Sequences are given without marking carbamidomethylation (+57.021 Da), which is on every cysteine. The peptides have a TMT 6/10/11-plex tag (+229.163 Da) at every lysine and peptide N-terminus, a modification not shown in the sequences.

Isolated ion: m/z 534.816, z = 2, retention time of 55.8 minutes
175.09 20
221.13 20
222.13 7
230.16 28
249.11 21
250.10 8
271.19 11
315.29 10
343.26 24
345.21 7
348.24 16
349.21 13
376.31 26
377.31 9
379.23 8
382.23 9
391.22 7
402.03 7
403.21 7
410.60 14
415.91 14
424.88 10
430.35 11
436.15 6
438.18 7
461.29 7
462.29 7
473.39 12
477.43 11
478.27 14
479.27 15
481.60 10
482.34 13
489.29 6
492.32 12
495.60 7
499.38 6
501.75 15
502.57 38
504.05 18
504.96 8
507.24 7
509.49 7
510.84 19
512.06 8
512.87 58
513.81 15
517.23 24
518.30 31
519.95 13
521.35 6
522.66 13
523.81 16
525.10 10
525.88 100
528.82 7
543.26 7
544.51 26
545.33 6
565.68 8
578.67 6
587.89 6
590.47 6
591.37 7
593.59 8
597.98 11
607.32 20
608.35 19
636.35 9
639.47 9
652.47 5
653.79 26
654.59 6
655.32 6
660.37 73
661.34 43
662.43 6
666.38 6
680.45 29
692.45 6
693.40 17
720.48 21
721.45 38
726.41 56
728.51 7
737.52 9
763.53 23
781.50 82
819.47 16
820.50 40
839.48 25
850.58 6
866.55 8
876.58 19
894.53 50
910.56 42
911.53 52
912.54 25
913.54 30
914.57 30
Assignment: LSSYTLR, probability 98%
Modifications: only the fixed ones
Chemical formula: C45[13C]4H82N11[15N]O14
Theoretical neutral mass: 1067.6178 Da
Explained intensity: 27%
Bond coverage: 6 of 6
Source protein: SLAM family member 6 (SLAMF6, Q96DU3)
Taxon: Homo sapiens
Neutral mass: 1067.617 Da
Assigned peaks: 175.09 y_1 | 271.19 y_2-NH3 | 315.29 a_1 | 343.26 b_1 | 430.35 b_2 | 489.29 a_3 | 499.38 b_3-H2O | 517.23 b_3 | 525.88 p-H2O^2+ | 639.47 y_5 | 680.45 b_4 | 726.41 y_6 | 763.53 b_5-H2O | 781.50 b_5 | 866.55 a_6 | 876.58 b_6-H2O | 894.53 b_6

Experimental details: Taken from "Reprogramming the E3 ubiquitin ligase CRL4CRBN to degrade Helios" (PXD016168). The origin of the sample is Homo sapiens. Sample details: run type: fraction series; strain: Jurkat; material: cells; health: T-cell acute lymphoblastic leukemia cell line; time: 4 hours; tmt channels: vehicle (DMSO) x3, ALV1 1 µM, ALV2 1 µM; fraction: 22. Proteolysis: trypsin. Mass spectrometer: Orbitrap Fusion Lumos. Fragmentation method: CID. Fragment masses are of low resolution, good to about 0.5 m/z.